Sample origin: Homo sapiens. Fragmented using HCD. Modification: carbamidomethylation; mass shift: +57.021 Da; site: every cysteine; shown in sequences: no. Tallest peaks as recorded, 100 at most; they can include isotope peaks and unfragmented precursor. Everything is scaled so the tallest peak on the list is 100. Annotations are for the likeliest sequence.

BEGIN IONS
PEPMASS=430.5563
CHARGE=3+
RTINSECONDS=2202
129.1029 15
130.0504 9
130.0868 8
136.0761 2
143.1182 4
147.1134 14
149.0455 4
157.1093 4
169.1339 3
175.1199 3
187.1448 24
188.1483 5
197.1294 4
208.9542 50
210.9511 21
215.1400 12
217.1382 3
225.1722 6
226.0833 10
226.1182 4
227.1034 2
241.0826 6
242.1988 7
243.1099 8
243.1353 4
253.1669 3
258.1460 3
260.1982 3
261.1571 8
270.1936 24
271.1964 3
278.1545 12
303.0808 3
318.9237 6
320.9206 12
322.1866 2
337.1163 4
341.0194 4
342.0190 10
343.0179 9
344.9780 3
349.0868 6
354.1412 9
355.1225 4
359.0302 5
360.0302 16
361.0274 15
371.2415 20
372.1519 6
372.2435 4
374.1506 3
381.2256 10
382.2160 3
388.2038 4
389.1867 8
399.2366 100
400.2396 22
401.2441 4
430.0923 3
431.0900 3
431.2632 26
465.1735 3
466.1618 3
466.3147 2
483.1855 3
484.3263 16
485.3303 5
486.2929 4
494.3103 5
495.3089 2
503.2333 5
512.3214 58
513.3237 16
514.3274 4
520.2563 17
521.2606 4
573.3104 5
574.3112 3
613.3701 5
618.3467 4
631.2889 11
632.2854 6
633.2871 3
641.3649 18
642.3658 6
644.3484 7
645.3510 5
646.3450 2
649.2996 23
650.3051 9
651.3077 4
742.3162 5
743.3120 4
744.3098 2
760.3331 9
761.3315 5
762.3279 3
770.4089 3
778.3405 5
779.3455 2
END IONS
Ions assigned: 129.1029 y1-H2O, 130.0868 y1-NH3, 147.1134 y1, 215.1400 LE-CO internal, 242.1988 a2, 243.1099 NQ internal, 243.1353 LE internal, 253.1669 b2-NH3, 270.1936 b2, 271.1964 b2 13C, 278.1545 y2, 354.1412 ENQ-H2O internal, 371.2415 a3, 372.1519 ENQ internal, 372.2435 a3 13C, 374.1506 NQM internal, 381.2256 b3-H2O, 388.2038 y3-H2O, 389.1867 y3-NH3, 399.2366 b3, 400.2396 b3 13C, 401.2441 b3 13C2, 484.3263 a4, 485.3303 a4 13C, 494.3103 b4-H2O, 495.3089 b4-H2O 13C, 503.2333 y4-NH3, 512.3214 b4, 513.3237 b4 13C, 514.3274 b4 13C2, 520.2563 y4, 521.2606 y4 13C, 613.3701 a5, 631.2889 y5-H2O, 641.3649 b5, 642.3658 b5 13C, 649.2996 y5, 650.3051 y5 13C, 651.3077 y5 13C2, 760.3331 y6-H2O, 761.3315 y6-H2O 13C, 762.3279 y6-H2O 13C2, 770.4089 b6, 778.3405 y6, 779.3455 y6 13C
Top candidate: RLELEENQMK
Certainty: 99%
Other contenders: none in contention
Modified residues: none | Formula: C53H92N16O19S | Calculated monoisotopic mass: 1288.6445 Da | Intensity explained: 59%